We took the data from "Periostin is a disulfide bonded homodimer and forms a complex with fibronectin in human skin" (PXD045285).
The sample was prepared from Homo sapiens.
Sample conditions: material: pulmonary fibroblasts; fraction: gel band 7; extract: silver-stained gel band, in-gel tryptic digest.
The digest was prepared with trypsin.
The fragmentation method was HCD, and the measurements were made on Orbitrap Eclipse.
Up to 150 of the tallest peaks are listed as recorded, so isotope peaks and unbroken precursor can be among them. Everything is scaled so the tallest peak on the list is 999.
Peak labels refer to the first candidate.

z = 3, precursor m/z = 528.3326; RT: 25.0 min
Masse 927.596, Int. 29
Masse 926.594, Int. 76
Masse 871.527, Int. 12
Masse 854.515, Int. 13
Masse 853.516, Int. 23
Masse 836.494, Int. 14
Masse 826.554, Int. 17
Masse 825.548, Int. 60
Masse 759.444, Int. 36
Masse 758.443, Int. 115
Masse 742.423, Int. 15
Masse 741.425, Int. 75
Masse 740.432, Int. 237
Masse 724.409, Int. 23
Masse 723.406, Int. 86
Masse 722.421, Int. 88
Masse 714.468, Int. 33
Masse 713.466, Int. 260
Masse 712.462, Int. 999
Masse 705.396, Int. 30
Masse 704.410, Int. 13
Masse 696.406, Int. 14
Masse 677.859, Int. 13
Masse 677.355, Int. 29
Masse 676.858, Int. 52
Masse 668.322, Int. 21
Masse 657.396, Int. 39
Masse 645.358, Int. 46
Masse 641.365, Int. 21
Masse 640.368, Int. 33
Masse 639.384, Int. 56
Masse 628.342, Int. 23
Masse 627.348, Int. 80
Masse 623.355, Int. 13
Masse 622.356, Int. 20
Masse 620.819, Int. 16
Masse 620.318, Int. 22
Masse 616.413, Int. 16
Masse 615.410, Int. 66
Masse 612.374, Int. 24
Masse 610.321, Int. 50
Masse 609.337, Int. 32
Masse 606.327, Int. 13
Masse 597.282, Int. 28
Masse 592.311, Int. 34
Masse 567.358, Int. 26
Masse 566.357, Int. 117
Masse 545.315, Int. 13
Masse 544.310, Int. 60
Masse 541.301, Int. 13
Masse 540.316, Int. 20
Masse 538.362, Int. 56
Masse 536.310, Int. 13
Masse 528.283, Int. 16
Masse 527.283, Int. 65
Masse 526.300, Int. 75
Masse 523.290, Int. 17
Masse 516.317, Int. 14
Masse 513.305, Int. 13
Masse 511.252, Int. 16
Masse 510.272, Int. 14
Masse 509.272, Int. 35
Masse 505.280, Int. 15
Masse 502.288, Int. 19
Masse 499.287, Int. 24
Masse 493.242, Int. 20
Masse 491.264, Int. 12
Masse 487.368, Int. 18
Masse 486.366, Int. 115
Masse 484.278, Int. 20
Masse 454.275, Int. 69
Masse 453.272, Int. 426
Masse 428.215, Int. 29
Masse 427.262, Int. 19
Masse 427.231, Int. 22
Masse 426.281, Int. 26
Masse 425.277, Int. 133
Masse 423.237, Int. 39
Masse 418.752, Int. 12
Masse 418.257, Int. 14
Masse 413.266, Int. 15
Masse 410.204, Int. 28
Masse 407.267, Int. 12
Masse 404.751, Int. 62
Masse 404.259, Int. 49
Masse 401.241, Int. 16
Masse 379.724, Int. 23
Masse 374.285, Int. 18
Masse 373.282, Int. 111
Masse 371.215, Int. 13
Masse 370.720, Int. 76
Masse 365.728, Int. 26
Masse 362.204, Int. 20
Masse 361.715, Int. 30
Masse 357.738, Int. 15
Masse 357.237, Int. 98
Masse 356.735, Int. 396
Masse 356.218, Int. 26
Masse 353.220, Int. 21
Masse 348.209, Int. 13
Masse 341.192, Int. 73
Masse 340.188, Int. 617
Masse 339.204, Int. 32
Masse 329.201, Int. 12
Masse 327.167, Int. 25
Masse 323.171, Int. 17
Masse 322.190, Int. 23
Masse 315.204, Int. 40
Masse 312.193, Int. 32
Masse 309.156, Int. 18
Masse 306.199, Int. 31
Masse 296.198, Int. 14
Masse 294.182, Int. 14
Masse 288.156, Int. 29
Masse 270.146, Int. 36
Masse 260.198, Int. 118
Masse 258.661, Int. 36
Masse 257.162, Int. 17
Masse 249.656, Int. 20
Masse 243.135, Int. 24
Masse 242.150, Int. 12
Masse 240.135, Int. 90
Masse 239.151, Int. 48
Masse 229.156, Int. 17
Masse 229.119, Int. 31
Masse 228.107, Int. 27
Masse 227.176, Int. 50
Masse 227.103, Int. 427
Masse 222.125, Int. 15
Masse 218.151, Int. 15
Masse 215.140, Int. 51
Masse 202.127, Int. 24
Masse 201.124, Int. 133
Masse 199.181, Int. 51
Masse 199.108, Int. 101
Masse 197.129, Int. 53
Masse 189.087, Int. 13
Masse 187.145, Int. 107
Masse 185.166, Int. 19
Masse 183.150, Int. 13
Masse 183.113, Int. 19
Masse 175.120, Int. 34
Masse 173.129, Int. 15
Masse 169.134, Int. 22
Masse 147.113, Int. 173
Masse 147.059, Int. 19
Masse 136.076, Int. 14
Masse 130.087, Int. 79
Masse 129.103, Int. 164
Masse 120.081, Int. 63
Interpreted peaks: b2-H2O 2+ 120.081, y1-H2O 129.103, y1-NH3 130.087, y1 147.113, internal TV-CO 173.129, internal TV-H2O 183.113, y3 2+ 187.145, internal ST 189.087, internal LT-H2O 197.129, internal PE-CO 199.108, internal II-CO 199.181, internal TV 201.124, internal TV isotope 202.127, internal LT 215.140, internal PE 227.103, internal II 227.176, internal PE isotope 228.107, b2-H2O 239.151, b2-NH3 240.135, internal EI 243.135, b2 257.162, y2 260.198, internal STV-H2O 270.146, internal STV 288.156, internal TIP-H2O 294.182, internal TIP 312.193, b3-NH3 327.167, b6 2+ 329.201, internal IPE 340.188, internal IPE isotope 341.192, internal EII 356.218, y6 2+ 356.735, y6 2+ isotope 357.237, y6 2+ 2nd isotope 357.738, b7-H2O 2+ 370.720, b7-NH3 2+ 371.215, y3 373.282, y3 isotope 374.285, b7 2+ 379.724, internal STVL 401.241, internal LTIP 425.277, internal LTIP isotope 426.281, b4-H2O 427.231, b8-H2O 2+ 427.262, b4-NH3 428.215, internal IPEI 453.272, internal IPEI isotope 454.275, y4 486.366, y4 isotope 487.368, a5 516.317, b5-H2O 526.300, b5 544.310, b5 isotope 545.315, internal PEIII 566.357, internal PEIII isotope 567.358, y5 615.410, y5 isotope 616.413, b6-H2O 639.384, b6-NH3 640.368, b6 657.396, y6 712.462, y6 isotope 713.466, y6 2nd isotope 714.468, b7-H2O 740.432, b7 758.443, b7 isotope 759.444, y7 825.548, y7 isotope 826.554, b8-H2O 853.516, b8-H2O isotope 854.515, b8 871.527, y8 926.594, y8 isotope 927.596
Assignment: QKSTVLTIPEIIIK (confident)
Mods: none
Molecular formula: C73H131N17O21
Monoisotopic mass: 1581.9705 Da
Precursor mass error: +3.4 ppm
Matched intensity: 77%
Measured neutral mass: 1581.976 Da
Order taken from the database: Q1-K2, S3-V5